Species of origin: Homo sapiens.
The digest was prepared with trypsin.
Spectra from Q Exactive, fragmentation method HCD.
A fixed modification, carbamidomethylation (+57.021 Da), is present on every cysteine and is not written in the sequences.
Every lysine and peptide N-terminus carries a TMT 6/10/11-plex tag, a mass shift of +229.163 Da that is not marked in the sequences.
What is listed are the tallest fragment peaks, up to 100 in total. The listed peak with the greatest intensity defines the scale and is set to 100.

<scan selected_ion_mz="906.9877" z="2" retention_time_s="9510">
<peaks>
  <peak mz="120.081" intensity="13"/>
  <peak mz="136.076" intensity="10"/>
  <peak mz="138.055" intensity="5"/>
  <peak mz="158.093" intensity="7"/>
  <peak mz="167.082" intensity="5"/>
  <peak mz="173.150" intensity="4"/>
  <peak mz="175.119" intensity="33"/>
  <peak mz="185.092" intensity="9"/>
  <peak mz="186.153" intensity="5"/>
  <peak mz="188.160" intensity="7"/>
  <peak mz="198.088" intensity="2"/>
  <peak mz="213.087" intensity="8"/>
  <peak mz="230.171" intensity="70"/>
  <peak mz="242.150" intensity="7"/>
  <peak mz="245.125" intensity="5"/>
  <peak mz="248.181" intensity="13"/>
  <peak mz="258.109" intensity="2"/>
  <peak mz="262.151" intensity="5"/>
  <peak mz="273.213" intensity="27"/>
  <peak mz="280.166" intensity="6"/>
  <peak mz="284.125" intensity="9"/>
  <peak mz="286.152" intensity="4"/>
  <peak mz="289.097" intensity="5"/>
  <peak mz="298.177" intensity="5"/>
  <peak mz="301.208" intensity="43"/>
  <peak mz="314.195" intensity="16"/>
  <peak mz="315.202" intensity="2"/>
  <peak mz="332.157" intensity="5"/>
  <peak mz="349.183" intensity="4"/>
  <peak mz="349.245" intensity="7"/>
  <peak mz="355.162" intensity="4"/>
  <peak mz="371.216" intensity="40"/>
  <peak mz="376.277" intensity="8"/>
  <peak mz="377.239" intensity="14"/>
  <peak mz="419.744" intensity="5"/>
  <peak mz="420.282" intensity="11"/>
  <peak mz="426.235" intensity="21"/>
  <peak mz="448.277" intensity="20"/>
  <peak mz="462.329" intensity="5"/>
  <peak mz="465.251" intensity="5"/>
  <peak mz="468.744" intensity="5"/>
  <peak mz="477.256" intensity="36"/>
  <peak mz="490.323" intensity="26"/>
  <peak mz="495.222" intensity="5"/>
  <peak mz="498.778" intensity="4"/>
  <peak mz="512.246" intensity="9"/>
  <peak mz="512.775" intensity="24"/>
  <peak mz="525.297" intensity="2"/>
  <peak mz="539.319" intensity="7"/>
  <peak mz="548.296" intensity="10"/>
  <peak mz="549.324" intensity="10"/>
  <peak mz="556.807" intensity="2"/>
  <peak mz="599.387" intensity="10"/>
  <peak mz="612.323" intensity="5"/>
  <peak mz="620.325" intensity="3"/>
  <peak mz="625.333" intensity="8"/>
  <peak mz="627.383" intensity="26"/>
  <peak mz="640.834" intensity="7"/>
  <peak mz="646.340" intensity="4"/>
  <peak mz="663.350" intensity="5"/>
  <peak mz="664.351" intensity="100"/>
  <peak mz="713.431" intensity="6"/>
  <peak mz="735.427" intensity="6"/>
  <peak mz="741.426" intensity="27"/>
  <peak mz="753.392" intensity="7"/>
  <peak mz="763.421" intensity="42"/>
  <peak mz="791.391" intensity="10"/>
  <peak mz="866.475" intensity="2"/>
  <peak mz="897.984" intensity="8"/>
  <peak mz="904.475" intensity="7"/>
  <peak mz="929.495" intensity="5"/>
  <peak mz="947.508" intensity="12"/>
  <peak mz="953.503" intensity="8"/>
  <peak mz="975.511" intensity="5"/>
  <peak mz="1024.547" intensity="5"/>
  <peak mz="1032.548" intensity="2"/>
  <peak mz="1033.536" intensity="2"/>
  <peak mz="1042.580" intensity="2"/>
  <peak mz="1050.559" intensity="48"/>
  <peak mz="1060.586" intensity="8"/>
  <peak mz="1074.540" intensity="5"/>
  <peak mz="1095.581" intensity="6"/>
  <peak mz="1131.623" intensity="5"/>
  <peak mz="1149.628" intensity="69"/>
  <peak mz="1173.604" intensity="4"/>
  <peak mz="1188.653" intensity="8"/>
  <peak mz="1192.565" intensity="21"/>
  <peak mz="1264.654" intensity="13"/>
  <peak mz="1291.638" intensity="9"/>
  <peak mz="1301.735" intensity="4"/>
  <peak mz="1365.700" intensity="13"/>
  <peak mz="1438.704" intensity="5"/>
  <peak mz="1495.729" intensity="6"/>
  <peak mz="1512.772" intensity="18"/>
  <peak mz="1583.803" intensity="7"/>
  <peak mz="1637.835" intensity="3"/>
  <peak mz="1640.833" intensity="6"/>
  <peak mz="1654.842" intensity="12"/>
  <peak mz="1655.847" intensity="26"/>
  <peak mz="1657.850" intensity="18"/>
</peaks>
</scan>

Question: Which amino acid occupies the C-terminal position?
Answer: That is arginine (R).

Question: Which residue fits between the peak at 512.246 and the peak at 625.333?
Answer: A gap of 113.087 fits leucine or isoleucine (L/I), residue mass 113.084.

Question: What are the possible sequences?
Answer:
- AFTDVPSIQIYSSR - high, 99%

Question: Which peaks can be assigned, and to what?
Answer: 664.351 = b4, 230.171 = cleaved tag, 1149.628 = y10, 1050.559 = y9, 301.208 = b1, 763.421 = b5, 477.256 = y8(2+), 175.119 = y1, 273.213 = a1, 426.235 = PSIQ internal, 448.277 = b2, 1512.772 = y13, 120.081 = imm. F, 1365.700 = y12, 1264.654 = y11, 947.508 = b7, 420.282 = a2, 136.076 = imm. Y, 549.324 = b3, 512.246 = y4, 185.092 = PS internal, 953.503 = y8, 897.984 = p-H2O(2+), 1188.653 = b9, 1060.586 = b8, 625.333 = y5, 158.093 = y1-NH3, 753.392 = y6, 539.319 = PSIQI internal, 242.150 = IQ internal, 280.166 = PSI-H2O internal, 735.427 = a5, 468.744 = y8-NH3(2+), 929.495 = b7-H2O, 332.157 = y3-NH3, 167.082 = PS-H2O internal, 262.151 = y2, 298.177 = PSI internal, 245.125 = y2-NH3, 1131.623 = y10-H2O, 495.222 = y4-NH3, 349.183 = y3, 646.340 = b4-H2O, 1301.735 = b10, 1042.580 = b8-H2O, 866.475 = y7, 1032.548 = y9-H2O, 1033.536 = y9-NH3

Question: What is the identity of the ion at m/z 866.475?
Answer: The ion observed at m/z 866.475 is y7. It represents the last 7 residues (IQIYSSR), charge 1+.

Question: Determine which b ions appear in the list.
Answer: b1, b2, b3, b4, b5, b7, b8, b9 and b10.

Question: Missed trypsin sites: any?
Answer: Missed sites: 0.

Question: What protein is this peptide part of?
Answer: CLIP-associating protein 2 (CLASP2, O75122), residues 73 to 86.